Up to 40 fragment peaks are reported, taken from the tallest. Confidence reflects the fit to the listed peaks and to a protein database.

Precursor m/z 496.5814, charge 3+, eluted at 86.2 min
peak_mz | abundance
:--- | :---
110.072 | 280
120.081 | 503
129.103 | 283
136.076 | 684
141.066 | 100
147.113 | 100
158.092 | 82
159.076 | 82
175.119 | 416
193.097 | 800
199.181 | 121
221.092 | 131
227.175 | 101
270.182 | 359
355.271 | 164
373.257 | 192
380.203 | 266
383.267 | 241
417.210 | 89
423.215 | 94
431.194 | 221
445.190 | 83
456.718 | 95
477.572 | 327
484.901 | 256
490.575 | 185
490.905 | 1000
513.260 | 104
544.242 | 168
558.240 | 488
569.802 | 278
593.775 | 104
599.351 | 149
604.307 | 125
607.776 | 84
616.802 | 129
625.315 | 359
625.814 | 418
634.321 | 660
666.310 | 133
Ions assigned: 175.12 is y1 | 373.26 is y3 | 456.72 is y7^2 | 513.26 is y8^2 | 569.80 is y9^2 | 380.20 is y9^3 | 634.32 is y10^2 | 423.22 is y10^3 | 477.57 is y11^3 | 221.09 is b2 | 158.09 is y1-17 | 625.32 is y10-18^2 | 625.81 is y10-17^2 | 193.10 is a2 | 490.58 is prec-18^3 | 490.91 is prec-17^3 | 199.18 is internal LL-28 | 227.18 is internal LL | 120.08 is immonium F | 136.08 is immonium Y
What it could be:
1. GYELLFQPEVVR, carrying a potassium ion in place of a proton (+37.956 Da) at an undetermined site [0.90]
Protein match: Catenin delta-1 (CTNND1, O60716)
Protein positions: 655-666
Precursor neutral mass: 1486.722 Da

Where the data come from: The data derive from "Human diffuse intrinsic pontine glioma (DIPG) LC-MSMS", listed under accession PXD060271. Organism(s): Homo sapiens. The proteins had been digested by trypsin. Fragmentation: HCD; instrument: Q Exactive HF.